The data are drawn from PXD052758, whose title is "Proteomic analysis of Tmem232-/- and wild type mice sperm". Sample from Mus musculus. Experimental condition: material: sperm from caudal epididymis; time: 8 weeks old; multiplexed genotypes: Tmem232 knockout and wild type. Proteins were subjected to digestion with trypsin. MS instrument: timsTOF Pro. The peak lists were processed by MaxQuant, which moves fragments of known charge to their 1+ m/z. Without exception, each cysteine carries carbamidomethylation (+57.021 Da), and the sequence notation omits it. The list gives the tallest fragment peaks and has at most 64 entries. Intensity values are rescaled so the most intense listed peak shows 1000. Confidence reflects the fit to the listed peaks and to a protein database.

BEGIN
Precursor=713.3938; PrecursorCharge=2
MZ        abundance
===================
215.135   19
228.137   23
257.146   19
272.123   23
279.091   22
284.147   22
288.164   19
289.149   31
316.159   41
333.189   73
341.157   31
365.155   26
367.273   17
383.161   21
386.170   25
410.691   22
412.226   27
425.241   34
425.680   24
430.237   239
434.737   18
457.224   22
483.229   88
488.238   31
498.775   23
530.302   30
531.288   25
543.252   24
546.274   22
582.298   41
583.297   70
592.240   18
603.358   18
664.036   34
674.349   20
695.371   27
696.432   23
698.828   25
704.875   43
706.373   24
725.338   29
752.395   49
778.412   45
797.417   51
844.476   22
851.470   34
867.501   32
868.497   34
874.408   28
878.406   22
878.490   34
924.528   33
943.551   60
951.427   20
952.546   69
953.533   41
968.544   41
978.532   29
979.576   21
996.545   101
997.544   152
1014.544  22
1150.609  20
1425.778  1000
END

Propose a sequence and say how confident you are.
NRPDVLTVTPWK
Probability: 0.99

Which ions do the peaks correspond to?
316.159	y2-17
333.189	y2
430.237	y3
483.229	b4
498.775	b9(2+)
531.288	y4
582.298	b5
695.371	b6
704.875	prec-17(2+)
778.412	b7-18
844.476	y7
878.490	b8-17
943.551	y8
968.544	a9
978.532	b9-18
996.545	b9
1425.778	prec

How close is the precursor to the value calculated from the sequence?
By calculation the m/z is 713.3961, which means an error of -3.2 ppm.